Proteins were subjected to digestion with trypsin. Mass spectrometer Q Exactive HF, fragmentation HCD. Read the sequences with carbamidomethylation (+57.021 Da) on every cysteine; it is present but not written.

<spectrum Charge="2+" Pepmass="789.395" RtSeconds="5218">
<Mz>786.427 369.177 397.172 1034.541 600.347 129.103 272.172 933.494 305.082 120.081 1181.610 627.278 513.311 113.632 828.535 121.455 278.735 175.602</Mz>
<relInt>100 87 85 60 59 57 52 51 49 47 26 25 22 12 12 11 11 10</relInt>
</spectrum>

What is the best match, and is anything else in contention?
(pyro)-QEGVFTFWSGALPR, probability 99%

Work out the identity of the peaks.
immonium F: 120.081
y2: 272.172
a4: 369.177
b4: 397.172
y5: 513.311
y6: 600.347
b6-18: 627.278
y7: 786.427
y8: 933.494
y9: 1034.541
y10: 1181.610

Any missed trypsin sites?
No missed sites.